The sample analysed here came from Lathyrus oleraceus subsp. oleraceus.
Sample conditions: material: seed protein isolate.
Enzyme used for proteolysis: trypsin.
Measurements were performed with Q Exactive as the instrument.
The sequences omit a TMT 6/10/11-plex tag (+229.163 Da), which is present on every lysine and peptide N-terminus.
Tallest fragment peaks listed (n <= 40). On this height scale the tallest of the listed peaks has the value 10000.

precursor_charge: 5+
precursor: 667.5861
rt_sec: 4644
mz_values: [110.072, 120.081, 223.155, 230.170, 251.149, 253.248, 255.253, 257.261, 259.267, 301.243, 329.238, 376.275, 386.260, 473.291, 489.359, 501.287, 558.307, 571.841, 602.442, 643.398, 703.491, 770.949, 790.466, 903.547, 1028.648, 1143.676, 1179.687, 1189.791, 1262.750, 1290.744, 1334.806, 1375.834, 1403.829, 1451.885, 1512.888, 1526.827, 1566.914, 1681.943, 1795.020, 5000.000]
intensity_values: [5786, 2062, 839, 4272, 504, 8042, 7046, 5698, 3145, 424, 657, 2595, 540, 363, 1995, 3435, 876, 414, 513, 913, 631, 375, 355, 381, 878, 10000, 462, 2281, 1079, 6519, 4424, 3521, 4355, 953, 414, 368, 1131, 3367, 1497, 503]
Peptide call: VGNGLKDFIHIDDFDKETILK (good, 90%)
Modifications: only the fixed ones
Formula: C142[13C]16H253N31[15N]4O42
Share of listed intensity explained: 32%
Backbone bonds with an ion: 11 of 20
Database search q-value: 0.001
Measured neutral mass: 3332.894 Da
Residues whose order the peaks leave open: N3-H10, F14-D15, K16-E17
Identified fragments:
m/z 376.275: y1+
m/z 489.359: y2+
m/z 602.442: y3+
m/z 703.491: y4+
m/z 1189.791: y6+
m/z 1451.885: y8+
m/z 1566.914: y9+
m/z 1681.943: y10+
m/z 1795.020: y11+
m/z 329.238: b1+
m/z 386.260: b2+
m/z 301.243: a1+
m/z 643.398: internal GLKD
m/z 110.072: Imm-H
m/z 120.081: Imm-F
m/z 230.170: intact tag